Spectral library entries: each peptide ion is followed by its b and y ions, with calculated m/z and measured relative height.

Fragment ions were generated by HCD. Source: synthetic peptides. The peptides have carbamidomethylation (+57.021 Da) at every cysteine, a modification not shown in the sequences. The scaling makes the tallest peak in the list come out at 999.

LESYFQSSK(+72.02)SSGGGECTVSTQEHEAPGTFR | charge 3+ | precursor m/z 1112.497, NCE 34
175.119	252	y1
243.134	374	b2
322.187	54	y2
330.166	316	b3
480.257	46	y4
577.309	999	y5
648.346	566	y6
680.318	54	y12^2+
729.852	42	y13^2+
777.389	283	y7
914.448	373	y8
1043.490	202	y9
1082.971	80	b20^2+
1171.549	107	y10
1272.597	111	y11
1359.629	498	y12
1458.697	100	y13

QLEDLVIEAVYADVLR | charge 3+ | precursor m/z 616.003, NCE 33
175.119	162	y1
242.150	43	b2
288.203	47	y2
368.703	32	y6^2+
371.193	37	b3
387.271	218	y3
486.219	53	b4
502.298	204	y4
573.336	462	y5
599.304	132	b5
698.372	328	b6
736.399	999	y6
738.409	34	y13^2+
811.456	114	b7
835.467	272	y7
906.504	271	y8
940.499	74	b8
1011.536	49	b9
1035.547	190	y9
1148.631	38	y10

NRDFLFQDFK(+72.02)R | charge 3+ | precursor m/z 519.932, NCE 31
175.119	304	y1
261.655	16	y3^2+
271.151	50	b2
319.169	27	y4^2+
323.669	10	b5^2+
375.235	180	y2
383.198	77	y5^2+
386.178	110	b3
397.203	26	b6^2+
461.233	4	b7^2+
522.303	352	y3
533.247	636	b4
637.330	611	y4
646.331	999	b5
765.389	580	y5
793.399	314	b6
912.457	202	y6
921.458	2	b7
1025.542	6	y7
1036.485	15	b8

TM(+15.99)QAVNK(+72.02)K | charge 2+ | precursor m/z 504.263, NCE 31
147.113	983	y1
249.090	685	b2
347.229	454	y2
377.149	436	b3
380.222	71	y6^2+
448.186	353	b4
453.739	999	y7^2+
461.272	565	y3
560.340	832	y4
631.377	811	y5
661.297	405	b6
759.436	670	y6
861.413	65	b7
906.471	91	y7

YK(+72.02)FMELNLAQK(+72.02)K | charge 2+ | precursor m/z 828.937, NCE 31
147.113	270	y1
347.229	329	y2
364.187	999	b2
475.287	170	y3
499.736	45	b7^2+
511.255	418	b3
546.325	260	y4
642.296	37	b4
659.409	151	y5
755.884	24	b11^2+
773.452	319	y6
886.536	156	y7
1015.578	300	y8
1111.549	26	b8
1146.619	447	y9
1293.687	644	y10

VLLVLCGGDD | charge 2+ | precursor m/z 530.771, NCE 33
134.045	371	y1
213.160	999	b2
249.072	377	y2
306.093	61	y3
326.244	870	b3
363.115	147	y4
425.312	212	b4
523.145	348	y5
538.396	59	b5
636.229	133	y6

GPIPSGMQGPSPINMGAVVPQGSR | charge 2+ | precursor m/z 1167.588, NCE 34
155.081	186	b2
175.119	122	y1
262.151	25	y2
268.166	37	b3
319.172	55	y3
447.231	24	y4
544.284	999	y5
640.312	31	b7
643.352	213	y6
742.421	86	y7
768.371	41	b8
813.458	43	y8
825.392	32	b9
870.479	194	y9
1001.520	123	y10
1009.477	23	b11
1034.009	62	y21^2+
1115.563	225	y11
1219.614	16	b13
1228.647	39	y12
1325.699	278	y13
1412.731	38	y14
1509.784	233	y15
1566.806	358	y16
1694.864	64	y17
1790.893	14	b19
1825.905	23	y18
1882.926	30	y19

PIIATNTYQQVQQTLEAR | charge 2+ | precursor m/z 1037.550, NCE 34
175.119	294	y1
211.144	999	b2
246.156	272	y2
324.228	374	b3
375.199	92	y3
395.265	185	b4
488.283	79	y4
496.313	37	b5
589.330	113	y5
717.389	110	y6
845.448	258	y7
944.516	196	y8
1072.575	263	y9
1200.633	269	y10
1363.696	284	y11
1464.744	211	y12
1578.787	185	y13
1679.835	230	y14
1750.872	200	y15
1863.956	61	y16